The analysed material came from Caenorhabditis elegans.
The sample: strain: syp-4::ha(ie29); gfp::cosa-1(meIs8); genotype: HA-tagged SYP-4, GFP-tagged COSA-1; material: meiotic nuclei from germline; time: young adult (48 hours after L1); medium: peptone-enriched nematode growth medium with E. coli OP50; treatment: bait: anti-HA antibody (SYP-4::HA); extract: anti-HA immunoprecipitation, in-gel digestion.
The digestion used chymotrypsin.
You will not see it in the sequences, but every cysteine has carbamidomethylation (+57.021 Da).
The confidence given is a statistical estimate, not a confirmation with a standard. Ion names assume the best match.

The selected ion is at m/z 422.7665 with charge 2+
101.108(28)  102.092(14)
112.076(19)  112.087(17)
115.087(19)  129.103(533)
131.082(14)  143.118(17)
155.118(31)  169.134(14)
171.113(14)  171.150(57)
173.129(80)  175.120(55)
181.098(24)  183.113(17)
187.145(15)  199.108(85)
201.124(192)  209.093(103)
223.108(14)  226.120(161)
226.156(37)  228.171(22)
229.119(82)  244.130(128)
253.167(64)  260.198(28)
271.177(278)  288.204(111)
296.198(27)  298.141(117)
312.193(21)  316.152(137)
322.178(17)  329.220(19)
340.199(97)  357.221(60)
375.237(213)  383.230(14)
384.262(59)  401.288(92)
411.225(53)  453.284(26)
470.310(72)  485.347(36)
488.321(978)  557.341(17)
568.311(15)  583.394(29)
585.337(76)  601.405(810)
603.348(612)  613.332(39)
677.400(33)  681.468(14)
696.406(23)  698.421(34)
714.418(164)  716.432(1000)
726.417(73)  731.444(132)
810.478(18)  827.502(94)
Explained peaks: 101.108 a1 | 112.087 immonium R-NH3 | 173.129 internal IS-CO | 183.113 internal IS-H2O | 201.124 internal IS | 226.120 b2-H2O | 229.119 internal DI | 244.130 b2 | 271.177 y2-NH3 | 288.204 y2 | 298.141 internal DIS-H2O | 316.152 internal DIS | 329.220 a3 | 357.221 b6++ | 384.262 y3-NH3 | 401.288 y3 | 470.310 y4-H2O | 488.321 y4 | 583.394 y5-H2O | 601.405 y5 | 696.406 b6-NH3 | 698.421 y6-H2O | 716.432 y6
Suggested sequence: KDISIRL (0.99)
Modifications: none
Formula: C37H69N11O11
Calculated mass: 843.5178 Da
Error: +0.8 ppm
Matched intensity: 60%
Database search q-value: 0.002
Residues whose order the peaks leave open: none